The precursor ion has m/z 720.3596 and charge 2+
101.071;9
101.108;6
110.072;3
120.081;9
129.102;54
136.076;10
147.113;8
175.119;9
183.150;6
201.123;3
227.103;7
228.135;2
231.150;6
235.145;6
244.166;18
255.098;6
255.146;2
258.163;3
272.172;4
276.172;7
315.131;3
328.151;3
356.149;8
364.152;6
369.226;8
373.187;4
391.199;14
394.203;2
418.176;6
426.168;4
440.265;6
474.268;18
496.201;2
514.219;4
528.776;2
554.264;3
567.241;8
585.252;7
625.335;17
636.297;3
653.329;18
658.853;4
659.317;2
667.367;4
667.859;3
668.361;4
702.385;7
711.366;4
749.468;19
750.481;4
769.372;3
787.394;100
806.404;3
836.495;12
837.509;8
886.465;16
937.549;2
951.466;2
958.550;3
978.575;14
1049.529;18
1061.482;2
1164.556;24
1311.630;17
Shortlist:
* KFDYVPTDTTPR, 99%
Molecular formula: C65H98N16O21
Theoretical neutral mass: 1438.7092 Da
Precursor mass error: -3.2 ppm
Explained intensity: 51%
Cleavages seen: 8 of 11
Measured neutral mass: 1438.705 Da
Order not fixed by the main ion series: P6-D8
Peak identities:
101.071;9 unassigned
101.108;6 a1
110.072;3 unassigned
120.081;9 F immonium
129.102;54 unassigned
136.076;10 Y immonium
147.113;8 unassigned
175.119;9 y1
183.150;6 unassigned
201.123;3 unassigned
227.103;7 unassigned
228.135;2 unassigned
231.150;6 unassigned
235.145;6 unassigned
244.166;18 unassigned
255.098;6 unassigned
255.146;2 y2-NH3
258.163;3 b2-H2O
272.172;4 y2
276.172;7 b2
315.131;3 unassigned
328.151;3 unassigned
356.149;8 unassigned
364.152;6 unassigned
369.226;8 unassigned
373.187;4 b3-H2O
391.199;14 b3
394.203;2 y7(2+)
418.176;6 unassigned
426.168;4 internal-FDY
440.265;6 unassigned
474.268;18 y4
496.201;2 unassigned
514.219;4 unassigned
528.776;2 unassigned
554.264;3 b4
567.241;8 unassigned
585.252;7 unassigned
625.335;17 a5
636.297;3 unassigned
653.329;18 b5
658.853;4 unassigned
659.317;2 unassigned
667.367;4 unassigned
667.859;3 unassigned
668.361;4 unassigned
702.385;7 unassigned
711.366;4 precursor-H2O(2+)
749.468;19 unassigned
750.481;4 unassigned
769.372;3 unassigned
787.394;100 y7
806.404;3 unassigned
836.495;12 unassigned
837.509;8 unassigned
886.465;16 y8
937.549;2 unassigned
951.466;2 unassigned
958.550;3 unassigned
978.575;14 unassigned
1049.529;18 y9
1061.482;2 unassigned
1164.556;24 y10
1311.630;17 y11

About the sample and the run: Sample source (organism): Homo sapiens. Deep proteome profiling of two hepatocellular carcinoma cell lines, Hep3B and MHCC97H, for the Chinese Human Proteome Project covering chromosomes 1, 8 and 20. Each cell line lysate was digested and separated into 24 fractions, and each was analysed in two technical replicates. The sample: run type: fraction series; strain: Hep3B; material: cells; health: hepatocellular carcinoma; method: Q Exactive, data-dependent LC-MS/MS; fraction: fraction 1. Method used for fragmentation: HCD.